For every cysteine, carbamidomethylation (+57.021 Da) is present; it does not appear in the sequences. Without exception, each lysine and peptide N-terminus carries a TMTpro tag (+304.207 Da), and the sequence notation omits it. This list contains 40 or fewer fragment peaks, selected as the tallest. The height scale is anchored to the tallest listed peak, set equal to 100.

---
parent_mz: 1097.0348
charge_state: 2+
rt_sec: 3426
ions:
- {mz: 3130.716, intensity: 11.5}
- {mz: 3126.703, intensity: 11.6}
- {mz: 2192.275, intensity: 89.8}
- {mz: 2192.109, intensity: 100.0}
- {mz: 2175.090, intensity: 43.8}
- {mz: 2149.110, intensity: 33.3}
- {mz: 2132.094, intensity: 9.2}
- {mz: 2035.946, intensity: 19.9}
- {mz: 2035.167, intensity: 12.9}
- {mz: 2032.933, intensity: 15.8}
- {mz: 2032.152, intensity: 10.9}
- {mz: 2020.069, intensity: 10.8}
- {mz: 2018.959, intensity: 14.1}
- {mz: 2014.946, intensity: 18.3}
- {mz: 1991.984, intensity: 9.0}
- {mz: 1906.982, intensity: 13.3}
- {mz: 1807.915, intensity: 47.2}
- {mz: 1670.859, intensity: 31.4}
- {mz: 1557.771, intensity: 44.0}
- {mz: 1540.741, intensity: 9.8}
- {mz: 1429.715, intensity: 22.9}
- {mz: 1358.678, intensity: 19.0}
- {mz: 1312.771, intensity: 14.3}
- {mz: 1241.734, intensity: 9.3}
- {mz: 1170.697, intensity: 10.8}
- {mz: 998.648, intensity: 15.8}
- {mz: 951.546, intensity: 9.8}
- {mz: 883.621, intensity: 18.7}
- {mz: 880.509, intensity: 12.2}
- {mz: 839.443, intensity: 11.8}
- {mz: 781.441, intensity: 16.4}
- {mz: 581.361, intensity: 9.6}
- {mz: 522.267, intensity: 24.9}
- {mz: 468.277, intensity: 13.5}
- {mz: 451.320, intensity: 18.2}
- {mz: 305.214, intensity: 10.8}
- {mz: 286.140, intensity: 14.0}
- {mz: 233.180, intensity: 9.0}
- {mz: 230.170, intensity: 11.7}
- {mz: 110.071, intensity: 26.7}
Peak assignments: 451.320 [y1] | 839.443 [y4] | 305.214 [cleaved tag]
Potential peptides:
  EFCQQEVEPMCK [0.60]
  none of these [0.40]
Measured neutral mass: 2192.055 Da

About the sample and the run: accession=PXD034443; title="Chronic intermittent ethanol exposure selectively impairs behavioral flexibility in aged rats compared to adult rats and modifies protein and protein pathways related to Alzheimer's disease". Sample species: Rattus norvegicus. Recorded for this sample: material: hippocampus; time: aged (70 weeks old at start); tmt mix: ethanol gavage and water gavage rats; fraction: 17. Enzyme used for proteolysis: trypsin. Spectra from Q Exactive HF.